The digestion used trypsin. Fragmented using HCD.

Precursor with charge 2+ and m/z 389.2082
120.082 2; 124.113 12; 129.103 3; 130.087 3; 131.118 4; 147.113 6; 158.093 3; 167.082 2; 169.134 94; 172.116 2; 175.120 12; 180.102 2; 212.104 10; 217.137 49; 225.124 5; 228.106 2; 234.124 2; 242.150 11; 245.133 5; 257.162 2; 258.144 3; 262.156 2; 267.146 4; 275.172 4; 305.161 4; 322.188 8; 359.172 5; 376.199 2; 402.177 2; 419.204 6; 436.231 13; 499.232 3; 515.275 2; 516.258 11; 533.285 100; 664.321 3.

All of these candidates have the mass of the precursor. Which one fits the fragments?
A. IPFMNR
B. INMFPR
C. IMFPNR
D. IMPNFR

Final answer: D, IMPNFR. b and y ions matched in the spectrum: 2 for A, 3 for B, 5 for C and 7 for D.

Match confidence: 99%
Peak annotations: 175.120 (y1), 322.188 (y2), 436.231 (y3), 533.285 (y4), 267.146 (y4(2+)), 664.321 (y5), 245.133 (b2), 158.093 (y1-NH3), 305.161 (y2-NH3), 419.204 (y3-NH3), 515.275 (y4-H2O), 516.258 (y4-NH3), 217.137 (a2), 212.104 (internal-PN), 359.172 (internal-PNF), 120.082 (imm(F))